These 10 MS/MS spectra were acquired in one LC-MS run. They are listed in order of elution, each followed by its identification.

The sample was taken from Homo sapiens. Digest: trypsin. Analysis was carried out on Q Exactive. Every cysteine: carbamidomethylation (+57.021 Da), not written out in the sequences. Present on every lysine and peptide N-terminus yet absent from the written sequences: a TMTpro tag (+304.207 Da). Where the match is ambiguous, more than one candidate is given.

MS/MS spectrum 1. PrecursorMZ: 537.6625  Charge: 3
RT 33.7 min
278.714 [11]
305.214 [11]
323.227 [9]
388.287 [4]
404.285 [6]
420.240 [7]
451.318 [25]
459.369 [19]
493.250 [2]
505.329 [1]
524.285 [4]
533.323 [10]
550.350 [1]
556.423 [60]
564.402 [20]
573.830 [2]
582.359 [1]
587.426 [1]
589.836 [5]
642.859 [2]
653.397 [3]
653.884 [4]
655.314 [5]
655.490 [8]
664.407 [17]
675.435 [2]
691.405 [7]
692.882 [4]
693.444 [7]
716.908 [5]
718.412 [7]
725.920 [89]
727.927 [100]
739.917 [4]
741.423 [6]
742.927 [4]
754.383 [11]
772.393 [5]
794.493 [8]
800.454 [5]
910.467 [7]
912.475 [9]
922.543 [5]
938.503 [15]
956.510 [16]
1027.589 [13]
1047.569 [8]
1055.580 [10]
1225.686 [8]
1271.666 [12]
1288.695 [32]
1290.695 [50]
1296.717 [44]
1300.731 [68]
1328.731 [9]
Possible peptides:
- VERQTELK	good, 90%
Ions assigned: 305.214 cleaved tag | 404.285 b1 | 451.318 y1 | 505.329 a2 | 524.285 b6++ | 533.323 b2 | 564.402 y2 | 675.435 y3-H2O | 693.444 y3 | 794.493 y4 | 800.454 b4-NH3 | 922.543 y5 | 1047.569 b6

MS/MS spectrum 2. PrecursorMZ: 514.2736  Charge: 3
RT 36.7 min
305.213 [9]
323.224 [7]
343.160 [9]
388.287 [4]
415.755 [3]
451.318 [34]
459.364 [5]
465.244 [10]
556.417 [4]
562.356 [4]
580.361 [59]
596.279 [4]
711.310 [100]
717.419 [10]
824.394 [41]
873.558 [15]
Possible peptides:
- CMDLHEK	firm, 99%
Ions assigned: 305.213 cleaved tag | 415.755 y4++ | 451.318 y1 | 465.244 b1 | 562.356 y2-H2O | 580.361 y2 | 596.279 b2 | 711.310 b3 | 717.419 y3 | 824.394 b4

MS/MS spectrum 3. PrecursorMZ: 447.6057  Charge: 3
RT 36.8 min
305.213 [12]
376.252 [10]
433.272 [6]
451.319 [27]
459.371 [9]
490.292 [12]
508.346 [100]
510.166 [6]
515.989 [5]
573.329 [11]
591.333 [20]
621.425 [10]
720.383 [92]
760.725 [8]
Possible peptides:
- AGGTEIGK	firm, 99%
Ions assigned: 305.213 cleaved tag | 376.252 b1 | 433.272 b2 | 451.319 y1 | 490.292 b3 | 508.346 y2 | 573.329 b4-H2O | 621.425 y3 | 720.383 b5

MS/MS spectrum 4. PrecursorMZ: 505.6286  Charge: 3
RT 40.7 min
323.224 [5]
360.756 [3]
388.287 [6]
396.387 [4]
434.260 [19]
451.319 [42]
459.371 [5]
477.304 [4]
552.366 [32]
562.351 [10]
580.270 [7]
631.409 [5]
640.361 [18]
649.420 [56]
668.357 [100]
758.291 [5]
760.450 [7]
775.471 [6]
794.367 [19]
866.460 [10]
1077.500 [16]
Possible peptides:
- EAYPTPTK	firm, 99%
Ions assigned: 434.260 b1 | 451.319 y1 | 552.366 y2 | 631.409 y3-H2O | 640.361 a3 | 649.420 y3 | 668.357 b3 | 866.460 b5

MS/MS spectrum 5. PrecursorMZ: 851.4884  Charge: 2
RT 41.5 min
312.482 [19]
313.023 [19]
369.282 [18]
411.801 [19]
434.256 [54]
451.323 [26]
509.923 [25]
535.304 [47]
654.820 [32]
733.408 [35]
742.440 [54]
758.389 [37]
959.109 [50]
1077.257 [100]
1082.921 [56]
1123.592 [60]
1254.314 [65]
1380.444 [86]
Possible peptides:
- ETPTQVYQK	firm, 99%
Ions assigned: 434.256 b1 | 451.323 y1 | 535.304 b2 | 733.408 b4 | 742.440 y3 | 1123.592 b7

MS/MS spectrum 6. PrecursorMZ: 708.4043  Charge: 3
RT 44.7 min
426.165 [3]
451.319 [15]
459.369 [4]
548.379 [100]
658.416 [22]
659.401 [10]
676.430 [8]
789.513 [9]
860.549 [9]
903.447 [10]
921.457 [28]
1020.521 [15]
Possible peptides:
- SEGANGTVATAAIQPK	good, 90%
Ions assigned: 451.319 y1 | 658.416 y3-H2O | 659.401 y3-NH3 | 676.430 y3 | 789.513 y4 | 860.549 y5 | 903.447 b7-H2O | 921.457 b7 | 1020.521 b8

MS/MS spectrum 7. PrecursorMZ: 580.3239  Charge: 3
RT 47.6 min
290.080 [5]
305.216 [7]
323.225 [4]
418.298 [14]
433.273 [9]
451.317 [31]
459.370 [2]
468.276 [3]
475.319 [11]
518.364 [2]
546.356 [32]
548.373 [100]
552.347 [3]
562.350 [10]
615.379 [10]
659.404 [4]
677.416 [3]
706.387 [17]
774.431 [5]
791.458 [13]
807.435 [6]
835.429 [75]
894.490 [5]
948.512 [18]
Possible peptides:
- IGACELNEPK	firm, 99%
Ions assigned: 290.080 int CE | 305.216 cleaved tag | 418.298 b1 | 451.317 y1 | 475.319 b2 | 518.364 a3 | 546.356 b3 | 548.373 y2 | 659.404 y3-H2O | 677.416 y3 | 706.387 b4 | 774.431 y4-NH3 | 791.458 y4 | 807.435 a5 | 835.429 b5 | 948.512 b6

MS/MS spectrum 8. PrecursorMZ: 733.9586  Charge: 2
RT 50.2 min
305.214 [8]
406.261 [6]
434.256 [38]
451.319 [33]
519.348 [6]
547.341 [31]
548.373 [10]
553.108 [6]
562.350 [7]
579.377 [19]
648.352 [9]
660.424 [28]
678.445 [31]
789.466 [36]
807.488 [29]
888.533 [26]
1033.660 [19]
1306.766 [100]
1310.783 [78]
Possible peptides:
- EIIEVQK	firm, 99%
Ions assigned: 305.214 cleaved tag | 406.261 a1 | 434.256 b1 | 451.319 y1 | 519.348 a2 | 547.341 b2 | 562.350 y2-NH3 | 579.377 y2 | 660.424 b3 | 678.445 y3 | 789.466 b4 | 807.488 y4 | 888.533 b5 | 1033.660 y6

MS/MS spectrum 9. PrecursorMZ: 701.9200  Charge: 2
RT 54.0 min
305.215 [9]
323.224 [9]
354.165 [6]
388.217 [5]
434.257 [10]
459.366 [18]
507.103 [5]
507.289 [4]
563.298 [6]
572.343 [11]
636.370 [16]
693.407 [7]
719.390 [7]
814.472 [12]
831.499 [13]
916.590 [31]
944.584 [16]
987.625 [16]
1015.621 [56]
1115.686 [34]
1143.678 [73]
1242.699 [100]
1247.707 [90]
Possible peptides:
- RIEQIAQQL	firm, 98%
Ions assigned: 305.215 cleaved tag | 388.217 y3 | 572.343 y5 | 636.370 b8++ | 693.407 precursor-NH3++ | 814.472 b4-NH3 | 831.499 b4 | 916.590 a5 | 944.584 b5 | 987.625 a6 | 1015.621 b6 | 1115.686 a7 | 1143.678 b7

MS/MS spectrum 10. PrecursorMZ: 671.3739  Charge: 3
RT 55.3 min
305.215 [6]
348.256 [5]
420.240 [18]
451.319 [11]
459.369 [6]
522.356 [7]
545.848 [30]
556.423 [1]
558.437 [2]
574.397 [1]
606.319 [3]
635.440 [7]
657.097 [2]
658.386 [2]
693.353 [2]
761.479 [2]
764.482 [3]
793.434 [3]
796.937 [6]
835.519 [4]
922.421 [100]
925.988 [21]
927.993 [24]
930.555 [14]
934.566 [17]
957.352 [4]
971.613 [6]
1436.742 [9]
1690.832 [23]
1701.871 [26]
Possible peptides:
- DWSNDVRAELAK	firm, 99%
Ions assigned: 305.215 cleaved tag | 420.240 b1 | 451.319 y1 | 522.356 y2 | 545.848 y7++ | 606.319 b2 | 635.440 y3 | 693.353 b3 | 764.482 y4 | 796.937 y11++ | 835.519 y5 | 922.421 b5